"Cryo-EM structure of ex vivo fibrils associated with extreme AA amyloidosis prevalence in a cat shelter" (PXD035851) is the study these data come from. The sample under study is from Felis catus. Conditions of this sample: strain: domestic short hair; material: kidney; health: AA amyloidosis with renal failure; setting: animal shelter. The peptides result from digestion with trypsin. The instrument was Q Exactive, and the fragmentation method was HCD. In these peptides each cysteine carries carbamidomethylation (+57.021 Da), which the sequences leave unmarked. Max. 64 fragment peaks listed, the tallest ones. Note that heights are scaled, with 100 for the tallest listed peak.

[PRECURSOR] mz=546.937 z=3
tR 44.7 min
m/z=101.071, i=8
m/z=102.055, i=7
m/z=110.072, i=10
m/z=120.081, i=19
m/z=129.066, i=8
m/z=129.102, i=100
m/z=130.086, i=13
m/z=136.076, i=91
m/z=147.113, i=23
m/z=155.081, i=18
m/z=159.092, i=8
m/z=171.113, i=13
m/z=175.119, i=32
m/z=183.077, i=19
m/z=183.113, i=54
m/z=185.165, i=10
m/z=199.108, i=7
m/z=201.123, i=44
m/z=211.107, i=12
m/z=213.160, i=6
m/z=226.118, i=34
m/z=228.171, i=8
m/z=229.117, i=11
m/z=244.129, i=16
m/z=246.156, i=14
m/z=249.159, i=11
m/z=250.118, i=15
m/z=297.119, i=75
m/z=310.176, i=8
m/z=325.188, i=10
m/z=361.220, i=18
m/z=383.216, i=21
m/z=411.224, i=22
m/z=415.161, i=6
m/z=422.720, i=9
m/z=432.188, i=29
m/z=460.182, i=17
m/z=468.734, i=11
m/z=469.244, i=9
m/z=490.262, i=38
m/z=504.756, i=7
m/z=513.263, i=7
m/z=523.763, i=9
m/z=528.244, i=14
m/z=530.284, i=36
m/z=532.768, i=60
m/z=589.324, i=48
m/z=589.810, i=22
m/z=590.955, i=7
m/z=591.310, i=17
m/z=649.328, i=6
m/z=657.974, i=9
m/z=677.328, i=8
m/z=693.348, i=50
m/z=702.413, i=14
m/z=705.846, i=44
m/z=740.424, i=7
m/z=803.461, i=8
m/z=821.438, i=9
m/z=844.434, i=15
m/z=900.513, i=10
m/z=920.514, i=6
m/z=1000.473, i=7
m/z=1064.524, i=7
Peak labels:
- y1 +K, 147.113
- y2 +Y, 310.176
- y3 +T, 411.224
- y10 2+, 591.310
- y12 2+ +GD, 677.328
- y13 2+ +G, 705.846
- b2 +EV, 229.117
- y1-H2O, 129.102
- y1-NH3, 130.086
- b2-H2O, 211.107
- a1, 102.055
- a2, 201.123
- imm Y, 136.076
Likeliest peptide: EVGGDGIRDITDTYK
Conf.: 90%
PTMs: none; Chemical formula: C69H111N19O27; Intensity explained: 30%; Cleavages seen: 6 of 14; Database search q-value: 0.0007; From protein: Transglutaminase-like domain-containing protein (F13A1, A0ABI7ZQ87); Taxon: Felis catus; Measured neutral mass: 1637.789 Da; Residues whose order the peaks leave open: E1-V2, G4-D5, G6-D12
Likely co-fragmented peptide: KVPQVSTPTLVEVSR (3+, m/z 547.32): y1 175.119, b2 228.171, y3 361.220, y4 490.262, y6 702.413, b7 740.424, y7 803.461, y8 900.513